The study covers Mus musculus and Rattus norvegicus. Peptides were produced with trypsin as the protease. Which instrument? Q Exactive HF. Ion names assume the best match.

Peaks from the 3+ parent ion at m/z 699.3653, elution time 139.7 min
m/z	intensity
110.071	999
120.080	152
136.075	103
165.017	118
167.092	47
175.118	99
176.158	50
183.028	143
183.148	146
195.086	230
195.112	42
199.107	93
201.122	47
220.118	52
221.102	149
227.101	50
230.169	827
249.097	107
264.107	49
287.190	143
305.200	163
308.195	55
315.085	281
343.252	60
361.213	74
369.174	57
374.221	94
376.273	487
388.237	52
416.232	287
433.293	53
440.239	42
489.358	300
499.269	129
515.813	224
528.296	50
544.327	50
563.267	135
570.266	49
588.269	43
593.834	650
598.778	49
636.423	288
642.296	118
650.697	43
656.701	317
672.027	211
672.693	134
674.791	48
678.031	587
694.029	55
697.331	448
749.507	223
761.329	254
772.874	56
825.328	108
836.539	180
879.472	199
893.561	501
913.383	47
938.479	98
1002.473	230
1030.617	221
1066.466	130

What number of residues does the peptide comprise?
It contains 14 residues.

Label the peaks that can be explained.
376.27 y1; 489.36 y2; 636.42 y3; 749.51 y4; 836.54 y5; 893.56 y6; 1030.62 y7; 515.81 y7++; 287.19 b1; 416.23 b2; 563.27 b3; 825.33 b5; 1066.47 b7; 499.27 b3-CH4SO; 761.33 b5-CH4SO; 1002.47 b7-CH4SO; 388.24 a2; 678.03 precursor-CH4SO+++; 110.07 imm. H; 120.08 imm. F; 230.17 cleaved tag

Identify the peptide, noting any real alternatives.
- (tmt)-GEM(ox)M(ox)DLQHGSLFLK(tmt) (prob. 99%)

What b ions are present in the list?
b1, b2, b3, b5 and b7.